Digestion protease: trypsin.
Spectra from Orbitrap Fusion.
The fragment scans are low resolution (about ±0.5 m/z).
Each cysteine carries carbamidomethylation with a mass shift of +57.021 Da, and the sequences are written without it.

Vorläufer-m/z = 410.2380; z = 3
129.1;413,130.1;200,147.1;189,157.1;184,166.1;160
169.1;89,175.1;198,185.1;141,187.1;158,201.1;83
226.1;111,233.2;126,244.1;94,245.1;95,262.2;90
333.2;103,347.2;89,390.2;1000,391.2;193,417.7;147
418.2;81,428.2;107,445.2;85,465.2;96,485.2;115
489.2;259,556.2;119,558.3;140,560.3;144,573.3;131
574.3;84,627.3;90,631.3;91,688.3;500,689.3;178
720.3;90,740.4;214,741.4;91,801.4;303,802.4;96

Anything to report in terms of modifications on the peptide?
No, there is none to report.

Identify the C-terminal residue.
That is arginine (R).

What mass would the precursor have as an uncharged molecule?
1227.692 Da, which is the difference m/z − 1.00728 multiplied by 3.

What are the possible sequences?
LADKLGAAVGASR - confident, 99%

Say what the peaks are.
y4: 390.2
y8: 688.3
y9: 801.4
y5: 489.2
b8: 740.4
y1: 175.1
y4 iso1: 391.2
a2 or y1-18: 157.1
y8 iso1: 689.3
y6: 560.3
b2: 185.1
y12^2: 558.3
b4: 428.2
y3: 333.2
y10^2: 465.2
y9 iso1: 802.4
y2-17 or y5^2: 245.1
y2-18: 244.1
b8 iso1: 741.4
y7: 631.3
y2: 262.2

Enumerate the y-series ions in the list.
y1, y2, y3, y4, y5, y6, y7, y8, y9, y10 and y12.